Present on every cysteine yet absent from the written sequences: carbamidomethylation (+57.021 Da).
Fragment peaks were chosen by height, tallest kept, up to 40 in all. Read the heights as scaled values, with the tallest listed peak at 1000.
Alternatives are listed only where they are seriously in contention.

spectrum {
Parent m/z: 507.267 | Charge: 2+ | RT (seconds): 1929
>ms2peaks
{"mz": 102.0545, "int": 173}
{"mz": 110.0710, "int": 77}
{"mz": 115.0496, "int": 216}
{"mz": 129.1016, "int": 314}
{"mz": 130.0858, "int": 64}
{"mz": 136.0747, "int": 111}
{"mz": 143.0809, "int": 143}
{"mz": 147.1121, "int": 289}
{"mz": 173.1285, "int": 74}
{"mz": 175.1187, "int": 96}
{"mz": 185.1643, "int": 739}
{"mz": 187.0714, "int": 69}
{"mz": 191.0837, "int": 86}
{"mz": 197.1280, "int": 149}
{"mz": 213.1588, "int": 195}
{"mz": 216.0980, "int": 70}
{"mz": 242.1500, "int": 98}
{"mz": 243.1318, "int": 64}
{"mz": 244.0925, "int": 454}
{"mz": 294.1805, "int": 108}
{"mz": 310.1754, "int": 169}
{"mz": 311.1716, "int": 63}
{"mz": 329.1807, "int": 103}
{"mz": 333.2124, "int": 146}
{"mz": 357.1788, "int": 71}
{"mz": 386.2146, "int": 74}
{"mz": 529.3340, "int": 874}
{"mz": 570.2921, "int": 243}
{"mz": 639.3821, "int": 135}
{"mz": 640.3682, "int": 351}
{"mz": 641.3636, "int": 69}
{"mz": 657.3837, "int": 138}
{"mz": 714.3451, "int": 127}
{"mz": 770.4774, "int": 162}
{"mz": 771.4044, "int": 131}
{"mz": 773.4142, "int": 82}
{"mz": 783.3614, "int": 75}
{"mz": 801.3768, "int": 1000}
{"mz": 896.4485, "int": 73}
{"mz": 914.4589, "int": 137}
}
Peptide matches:
- VLSGSPYYK: firm, 99%
Elemental formula: C48H72N10O14
Backbone bonds with an ion: 6 of 8
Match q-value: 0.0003
Species: Homo sapiens
Peak labels: 147.1121 = y1 | 310.1754 = y2 | 570.2921 = y4 | 714.3451 = y6 | 801.3768 = y7 | 914.4589 = y8 | 213.1588 = b2 | 129.1016 = y1-H2O | 130.0858 = y1-NH3 | 783.3614 = y7-H2O | 896.4485 = y8-H2O | 185.1643 = a2 | 136.0747 = immonium Y
Likely also present: GGEIQPVSVK [z=2] - 115.0496 = b2 | 244.0925 = b3 | 333.2124 = y3 | 357.1788 = b4 | 529.3340 = y5 | 770.4774 = y7

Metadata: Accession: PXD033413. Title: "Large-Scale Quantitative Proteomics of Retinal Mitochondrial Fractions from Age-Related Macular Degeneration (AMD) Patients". Sample: Homo sapiens. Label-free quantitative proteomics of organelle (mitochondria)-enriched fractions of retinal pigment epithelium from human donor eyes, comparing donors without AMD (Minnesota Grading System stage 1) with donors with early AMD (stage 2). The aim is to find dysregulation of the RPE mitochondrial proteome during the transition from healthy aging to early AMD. The sample: material: retinal pigment epithelium, organelle-enriched fraction; clinical group: early AMD (Minnesota Grading System stage 2). For digestion, trypsin was used. Run on Orbitrap Fusion Lumos.